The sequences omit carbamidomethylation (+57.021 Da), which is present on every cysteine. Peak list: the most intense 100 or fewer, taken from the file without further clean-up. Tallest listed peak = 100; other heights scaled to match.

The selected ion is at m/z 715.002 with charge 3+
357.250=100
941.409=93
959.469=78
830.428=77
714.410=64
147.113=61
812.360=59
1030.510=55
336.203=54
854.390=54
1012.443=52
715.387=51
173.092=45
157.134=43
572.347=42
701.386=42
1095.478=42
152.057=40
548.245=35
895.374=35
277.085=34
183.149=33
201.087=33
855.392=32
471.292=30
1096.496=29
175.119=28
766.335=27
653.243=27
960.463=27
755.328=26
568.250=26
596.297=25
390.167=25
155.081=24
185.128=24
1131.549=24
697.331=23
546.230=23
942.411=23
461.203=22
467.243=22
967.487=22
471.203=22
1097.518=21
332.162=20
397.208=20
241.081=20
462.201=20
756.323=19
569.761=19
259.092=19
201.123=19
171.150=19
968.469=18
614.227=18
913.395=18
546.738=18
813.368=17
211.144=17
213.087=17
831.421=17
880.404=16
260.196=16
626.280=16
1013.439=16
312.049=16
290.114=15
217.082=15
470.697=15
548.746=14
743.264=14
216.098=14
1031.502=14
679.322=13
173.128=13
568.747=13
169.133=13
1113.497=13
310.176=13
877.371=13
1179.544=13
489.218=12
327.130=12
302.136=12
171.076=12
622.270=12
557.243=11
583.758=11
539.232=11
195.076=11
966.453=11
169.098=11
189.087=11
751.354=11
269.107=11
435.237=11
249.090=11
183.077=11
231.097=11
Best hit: VVHMETDEATAEEETNPIK 99%
Calculated mass: 2141.9787 Da
Matched intensity: 54%
Bond coverage: 16 of 18
Order not fixed by the main ion series: V1-H3
Labelled peaks: 147.113 -> y1; 260.196 -> y2; 357.250 -> y3; 471.292 -> y4; 572.347 -> y5; 701.386 -> y6; 830.428 -> y7; 959.469 -> y8; 1030.510 -> y9; 1131.549 -> y10; 336.203 -> b3; 467.243 -> b4; 596.297 -> b5; 697.331 -> b6; 812.360 -> b7; 941.409 -> b8; 471.203 -> b8^2; 1012.443 -> b9; 1113.497 -> b10; 557.243 -> b10^2; 679.322 -> b6-18; 1095.478 -> b10-18; 548.245 -> b10-18^2; 583.758 -> b11-18^2; 171.150 -> a2; 155.081 -> internal AT-18; 173.092 -> internal AT; 183.077 -> internal EA-18; 183.149 -> internal PI-28; 189.087 -> internal TD-28; 201.087 -> internal EA; 211.144 -> internal PI; 213.087 -> internal ET-18; 216.098 -> internal TN; 217.082 -> internal TD; 231.097 -> internal ET; 241.081 -> internal EE-18; 259.092 -> internal EE; 269.107 -> internal HM; 302.136 -> internal EAT; 548.746 -> b10-18^2 isotope; 813.368 -> b7 isotope; 942.411 -> b8 isotope; 1013.439 -> b9 isotope

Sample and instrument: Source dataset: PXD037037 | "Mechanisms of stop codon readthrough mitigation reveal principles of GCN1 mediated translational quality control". Species listed for the study: Caenorhabditis elegans and Homo sapiens. Proteins were proteolysed with trypsin. Mass spectrometer: Q Exactive HF. Fragmentation method: HCD.